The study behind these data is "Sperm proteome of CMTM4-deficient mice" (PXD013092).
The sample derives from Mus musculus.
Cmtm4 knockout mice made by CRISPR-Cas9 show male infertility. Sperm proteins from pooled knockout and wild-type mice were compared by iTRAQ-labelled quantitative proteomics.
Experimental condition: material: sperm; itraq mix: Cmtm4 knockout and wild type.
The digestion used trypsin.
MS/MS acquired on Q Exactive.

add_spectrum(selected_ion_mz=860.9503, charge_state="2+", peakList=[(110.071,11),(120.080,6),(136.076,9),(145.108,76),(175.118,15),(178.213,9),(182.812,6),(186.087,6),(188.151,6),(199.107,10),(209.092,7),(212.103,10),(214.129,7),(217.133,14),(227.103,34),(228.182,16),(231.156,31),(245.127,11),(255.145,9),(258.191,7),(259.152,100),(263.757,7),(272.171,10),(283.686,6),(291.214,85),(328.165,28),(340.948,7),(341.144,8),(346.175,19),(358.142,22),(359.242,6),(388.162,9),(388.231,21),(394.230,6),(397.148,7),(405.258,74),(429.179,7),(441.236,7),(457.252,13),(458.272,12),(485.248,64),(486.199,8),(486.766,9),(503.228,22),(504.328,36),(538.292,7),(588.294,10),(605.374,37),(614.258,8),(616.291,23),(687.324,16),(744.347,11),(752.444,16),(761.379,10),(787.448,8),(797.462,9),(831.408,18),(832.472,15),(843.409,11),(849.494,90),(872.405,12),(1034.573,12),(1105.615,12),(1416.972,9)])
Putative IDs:
1) [iTRAQ4plex]-NPEMAGQPFTVNK[iTRAQ4plex], probability 99%
Mods: an iTRAQ 4-plex tag on the N-terminus and an iTRAQ 4-plex tag on K13
Monoisotopic mass: 1719.8858 Da
Explained intensity: 77%
Bond coverage: 11 of 12
Protein match: Luteinizing hormone beta (Lhb, A0A571BEL8)
Position in protein: 172-184
Taxon: Mus musculus
Precursor neutral mass: 1719.886 Da
What each peak is: 259.15 [b1]; 849.49 [y6]; 291.21 [y1]; 145.11 [cleaved tag]; 405.26 [y2]; 485.25 [b3]; 605.37 [y4]; 504.33 [y3]; 227.10 [internal-PE]; 231.16 [a1]; 328.17 [internal-PFT-H2O]; 616.29 [b4]; 358.14 [internal-PEM]; 388.23 [y2-NH3]; 346.18 [internal-PFT]; 687.32 [b5]; 752.44 [y5]; 832.47 [y6-NH3]; 217.13 [internal-PF-CO]; 457.25 [a3]; 872.41 [b7]; 1034.57 [y8]; 1105.62 [y9]; 744.35 [b6]; 245.13 [internal-PF]; 199.11 [internal-PE-CO]; 588.29 [a4]; 388.16 [internal-MAGQ]; 614.26 [internal-PEMAGQ]; 486.20 [internal-PEMAG]; 429.18 [internal-PEMA]; 209.09 [internal-PE-H2O]; 186.09 [internal-GQ]; 120.08 [imm(F)]